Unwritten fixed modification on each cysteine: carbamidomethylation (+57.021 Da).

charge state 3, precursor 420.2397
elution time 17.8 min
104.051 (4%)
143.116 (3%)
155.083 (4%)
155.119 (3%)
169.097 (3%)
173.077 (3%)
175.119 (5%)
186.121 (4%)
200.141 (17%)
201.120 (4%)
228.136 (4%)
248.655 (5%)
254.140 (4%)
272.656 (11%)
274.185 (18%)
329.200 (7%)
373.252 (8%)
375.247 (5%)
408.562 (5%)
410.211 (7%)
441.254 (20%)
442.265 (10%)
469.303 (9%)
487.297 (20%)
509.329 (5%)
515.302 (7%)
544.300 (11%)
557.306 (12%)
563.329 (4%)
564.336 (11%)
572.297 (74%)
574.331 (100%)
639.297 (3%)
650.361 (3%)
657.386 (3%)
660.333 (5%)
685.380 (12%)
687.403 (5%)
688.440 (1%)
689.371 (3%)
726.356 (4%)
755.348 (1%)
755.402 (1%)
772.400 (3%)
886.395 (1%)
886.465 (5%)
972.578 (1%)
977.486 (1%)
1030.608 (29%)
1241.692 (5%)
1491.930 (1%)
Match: GRLNMLSNVVR, probability 99%
Calculated mass: 1257.6976 Da
Precursor mass error: -0.2 ppm
Matched intensity: 65%
Backbone bonds with an ion: 7 of 10
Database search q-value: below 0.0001
Residues whose order the peaks leave open: G1-N4
Assigned peaks: [(175.119, "y_1"), (274.185, "y_2"), (373.252, "y_3"), (487.297, "y_4"), (574.331, "y_5"), (687.403, "y_6"), (441.254, "b_4"), (572.297, "b_5"), (685.380, "b_6"), (772.400, "b_7"), (886.465, "b_8"), (557.306, "y_5-17"), (544.300, "a_5"), (657.386, "a_6"), (200.141, "internal LN-28"), (228.136, "internal LN"), (104.051, "immonium M")]

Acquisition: Experimental condition: organism: Schwanniomyces etchellsii; strain: CECT 11406; material: yeast cells. Peptides were generated by digestion with trypsin. Instrument for these spectra: TripleTOF 6600+.